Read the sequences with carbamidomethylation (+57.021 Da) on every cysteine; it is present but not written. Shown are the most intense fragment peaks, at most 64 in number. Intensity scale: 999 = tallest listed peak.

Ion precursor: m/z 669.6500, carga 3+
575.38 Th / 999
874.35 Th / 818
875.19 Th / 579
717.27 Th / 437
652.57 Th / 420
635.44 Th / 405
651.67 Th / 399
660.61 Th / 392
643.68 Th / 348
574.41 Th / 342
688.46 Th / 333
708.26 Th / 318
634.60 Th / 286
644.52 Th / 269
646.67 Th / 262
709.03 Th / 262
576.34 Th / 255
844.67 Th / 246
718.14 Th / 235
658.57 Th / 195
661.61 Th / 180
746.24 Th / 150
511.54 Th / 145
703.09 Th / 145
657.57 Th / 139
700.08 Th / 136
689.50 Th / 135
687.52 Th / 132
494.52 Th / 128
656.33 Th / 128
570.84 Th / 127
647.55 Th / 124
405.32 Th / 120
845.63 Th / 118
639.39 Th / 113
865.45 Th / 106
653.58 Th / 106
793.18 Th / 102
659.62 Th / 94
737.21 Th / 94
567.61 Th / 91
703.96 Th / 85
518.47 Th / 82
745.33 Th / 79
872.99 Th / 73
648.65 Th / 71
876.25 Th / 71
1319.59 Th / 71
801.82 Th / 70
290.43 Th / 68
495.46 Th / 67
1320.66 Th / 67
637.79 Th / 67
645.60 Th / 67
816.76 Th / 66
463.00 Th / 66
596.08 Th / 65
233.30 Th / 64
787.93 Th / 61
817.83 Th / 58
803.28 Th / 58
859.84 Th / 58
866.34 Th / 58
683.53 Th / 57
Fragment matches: 290.43 [y(2)], 405.32 [y(3)], 518.47 [y(4)], 575.38 [y(5)], 688.46 [y(6)], 700.08 [y(12)^2+], 816.76 [y(14)^2+], 803.28 [b(7)], 567.61 [b(10)^2+], 1319.59 [b(11)], 660.61 [b(11)^2+], 717.27 [b(12)^2+], 745.33 [b(13)^2+], 801.82 [b(14)^2+], 859.84 [b(15)^2+], 793.18 [b(14)-18^2+], 233.30 [a(2)], 874.35 [y(7) or y(15)^2+], 576.34 [y(5) M+1], 689.50 [y(6) M+1], 1320.66 [b(11) M+1]
Suggested sequence: FINSFGHENSWIGLN[Deamidated]DR (confidence 0.95)
Modified residues: deamidation on N15
Calculated mass: 2005.9282 Da
Share of listed intensity explained: 38%
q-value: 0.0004
Order not fixed by the main ion series: F1-N3, S4-F5, G6-H7, E8-S10, D16-R17

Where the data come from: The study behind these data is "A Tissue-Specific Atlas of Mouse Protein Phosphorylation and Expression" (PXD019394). Sample species: Mus musculus. The protein sample was treated with trypsin for digestion. The measurements used LTQ Orbitrap as the mass spectrometer and CID for fragmentation. Fragment masses are of low resolution, good to about 0.5 m/z.